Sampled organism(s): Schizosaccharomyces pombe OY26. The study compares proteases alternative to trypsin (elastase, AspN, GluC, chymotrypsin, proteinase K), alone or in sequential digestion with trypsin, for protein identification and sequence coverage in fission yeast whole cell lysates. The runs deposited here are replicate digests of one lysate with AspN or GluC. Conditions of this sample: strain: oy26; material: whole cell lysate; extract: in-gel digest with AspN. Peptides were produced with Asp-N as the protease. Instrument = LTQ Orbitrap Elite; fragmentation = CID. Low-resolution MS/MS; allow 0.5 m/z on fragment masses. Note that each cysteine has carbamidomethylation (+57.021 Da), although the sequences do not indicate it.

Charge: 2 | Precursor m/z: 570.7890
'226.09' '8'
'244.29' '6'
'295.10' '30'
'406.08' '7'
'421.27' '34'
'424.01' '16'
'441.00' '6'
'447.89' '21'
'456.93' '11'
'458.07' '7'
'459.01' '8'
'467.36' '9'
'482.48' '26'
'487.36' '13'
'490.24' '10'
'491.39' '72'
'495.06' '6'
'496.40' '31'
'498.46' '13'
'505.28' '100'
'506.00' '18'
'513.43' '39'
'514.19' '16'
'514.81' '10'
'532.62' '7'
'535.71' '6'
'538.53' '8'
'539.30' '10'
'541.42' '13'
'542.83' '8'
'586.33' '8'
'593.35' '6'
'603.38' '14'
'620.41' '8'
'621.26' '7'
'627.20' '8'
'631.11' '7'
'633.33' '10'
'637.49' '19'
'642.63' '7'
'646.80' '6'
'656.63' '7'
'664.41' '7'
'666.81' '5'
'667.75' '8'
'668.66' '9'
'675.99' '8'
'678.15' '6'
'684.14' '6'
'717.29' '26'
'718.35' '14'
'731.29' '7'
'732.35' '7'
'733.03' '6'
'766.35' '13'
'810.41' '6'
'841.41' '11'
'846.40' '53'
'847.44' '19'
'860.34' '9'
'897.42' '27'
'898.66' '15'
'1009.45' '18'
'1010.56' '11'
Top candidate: DKSRVMEYI [firm, 99%]
Mods: none
Precursor mass error: -0.9 ppm
Backbone bonds with an ion: 8 of 8
Protein: Probable clathrin heavy chain (chc1, Q10161)
Residues: 1032-1040
Organism: Schizosaccharomyces pombe
Observed mass: 1139.563 Da
Identified fragments: [(505.28, "b8++"), (846.40, "b7"), (513.43, "y8++"), (295.10, "y2"), (897.42, "y7"), (717.29, "b6"), (847.44, "b7 13C"), (1009.45, "b8"), (718.35, "b6 13C"), (487.36, "b4"), (1010.56, "b8 13C"), (226.09, "b2-H2O"), (586.33, "b5"), (810.41, "y6")]